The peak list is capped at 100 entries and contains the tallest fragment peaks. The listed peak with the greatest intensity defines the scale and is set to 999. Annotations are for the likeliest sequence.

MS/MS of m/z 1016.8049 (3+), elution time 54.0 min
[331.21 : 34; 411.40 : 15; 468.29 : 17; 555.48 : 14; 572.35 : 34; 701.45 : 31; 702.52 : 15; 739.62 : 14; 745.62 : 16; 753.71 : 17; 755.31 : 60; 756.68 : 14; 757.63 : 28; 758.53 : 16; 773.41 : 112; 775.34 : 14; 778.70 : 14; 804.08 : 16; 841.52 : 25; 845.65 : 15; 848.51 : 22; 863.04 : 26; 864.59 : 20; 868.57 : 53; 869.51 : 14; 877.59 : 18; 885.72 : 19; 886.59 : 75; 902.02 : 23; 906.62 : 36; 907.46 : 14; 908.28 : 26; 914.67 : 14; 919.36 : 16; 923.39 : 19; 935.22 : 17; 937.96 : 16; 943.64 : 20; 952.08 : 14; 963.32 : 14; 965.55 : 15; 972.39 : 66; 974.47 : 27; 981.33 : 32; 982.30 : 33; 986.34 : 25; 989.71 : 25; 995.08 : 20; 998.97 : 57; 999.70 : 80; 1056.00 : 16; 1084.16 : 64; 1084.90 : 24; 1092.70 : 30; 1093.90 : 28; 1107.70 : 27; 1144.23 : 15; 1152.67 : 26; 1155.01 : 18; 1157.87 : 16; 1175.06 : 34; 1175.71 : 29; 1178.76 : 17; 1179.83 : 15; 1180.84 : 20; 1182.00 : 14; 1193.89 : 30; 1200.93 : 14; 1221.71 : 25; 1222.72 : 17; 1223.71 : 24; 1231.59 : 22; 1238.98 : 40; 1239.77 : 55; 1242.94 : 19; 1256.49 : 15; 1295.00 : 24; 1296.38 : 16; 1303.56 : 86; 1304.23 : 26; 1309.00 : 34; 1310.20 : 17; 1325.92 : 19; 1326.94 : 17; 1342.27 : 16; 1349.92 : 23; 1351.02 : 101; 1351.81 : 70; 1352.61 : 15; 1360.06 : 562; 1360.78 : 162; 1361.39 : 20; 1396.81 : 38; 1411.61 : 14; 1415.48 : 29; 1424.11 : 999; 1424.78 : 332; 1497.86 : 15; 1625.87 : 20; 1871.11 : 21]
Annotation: 331.21 (y3 +KPS); 572.35 (y5 +QL); 701.45 (y6 +E); 864.59 (y7 +Y); 1107.70 (y9 +DQ); 1396.81 (y12 +AFA); 1092.70 (b9); 1221.71 (b10 +E); 1303.56 (b23 2+); 1360.06 (b24 2+ +L); 1424.11 (b25 2+ +K); 974.47 (y8-H2O); 841.52 (y15-H2O 2+); 1084.16 (b20-H2O 2+); 702.52 (y6 M+1); 1222.72 (b10 M+1)
ID: MISDLKSMWEGASSEAFADQYEQLKPS - near certain, 99%
Calculated monoisotopic mass: 3047.3892 Da
Precursor error: +1.2 ppm
Intensity explained: 43%
Bonds covered: 10 of 26
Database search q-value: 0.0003
From protein: Protein YukE (yukE, C0SP85)
Position in protein: 36-62
Organism: Bacillus subtilis
Neutral mass: 3047.393 Da
Peptide ends: one end was not made by the enzyme
Order not shown by the fragments: M1-W9, G11-E15, A16-A18, D19-Q20, P26-S27

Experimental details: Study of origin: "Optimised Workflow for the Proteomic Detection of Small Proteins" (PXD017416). Sample: Bacillus subtilis subsp. subtilis str. 168. Conditions of this sample: strain: 168 trp+; material: cells (intracellular proteins); extract: Arg-C digest; method: LTQ Orbitrap Elite, CID. The fragments were produced by CID. Fragments were measured at unit resolution, so match them within 0.5 m/z.